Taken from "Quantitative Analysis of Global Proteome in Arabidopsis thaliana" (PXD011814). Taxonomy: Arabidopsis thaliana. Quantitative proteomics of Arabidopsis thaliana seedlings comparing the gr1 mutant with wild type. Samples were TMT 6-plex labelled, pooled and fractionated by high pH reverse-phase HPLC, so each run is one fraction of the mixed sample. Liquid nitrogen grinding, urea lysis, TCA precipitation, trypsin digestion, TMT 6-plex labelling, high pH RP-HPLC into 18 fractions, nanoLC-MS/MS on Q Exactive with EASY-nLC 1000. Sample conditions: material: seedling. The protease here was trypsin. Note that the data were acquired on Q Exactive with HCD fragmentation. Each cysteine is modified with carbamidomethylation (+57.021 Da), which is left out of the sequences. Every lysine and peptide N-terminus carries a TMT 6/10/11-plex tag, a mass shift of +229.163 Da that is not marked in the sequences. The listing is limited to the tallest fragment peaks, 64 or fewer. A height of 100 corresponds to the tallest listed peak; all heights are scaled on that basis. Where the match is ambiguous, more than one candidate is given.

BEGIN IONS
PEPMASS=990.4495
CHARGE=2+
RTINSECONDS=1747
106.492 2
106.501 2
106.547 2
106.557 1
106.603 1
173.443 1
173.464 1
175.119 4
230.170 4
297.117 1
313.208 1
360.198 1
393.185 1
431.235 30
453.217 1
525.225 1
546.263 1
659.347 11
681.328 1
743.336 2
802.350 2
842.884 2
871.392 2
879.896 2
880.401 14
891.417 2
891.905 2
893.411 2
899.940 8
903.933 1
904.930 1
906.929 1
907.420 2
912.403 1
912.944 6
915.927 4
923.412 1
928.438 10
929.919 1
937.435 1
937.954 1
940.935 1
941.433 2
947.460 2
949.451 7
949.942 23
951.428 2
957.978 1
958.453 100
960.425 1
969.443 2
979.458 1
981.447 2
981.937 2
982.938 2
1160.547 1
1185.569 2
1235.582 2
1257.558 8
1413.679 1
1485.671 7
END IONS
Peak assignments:
ion	m/z
y1	175.119
y4	360.198
y5	431.235
y6	546.263
y7	659.347
y14^2+	802.350
b8-CH4SO	1257.558
b10-CH4SO	1485.671
prec-CH4SO^2+	958.453
prec-H2O^2+	981.447
prec-NH3^2+	981.937
cleaved tag	230.170
Sequences that fit:
* M[+15.9949]CCLFINDLDAGAGR with a sodium ion in place of a proton (+21.982 Da); the site is not settled (0.40)
* anything else (0.60)
Neutral mass: 1978.884 Da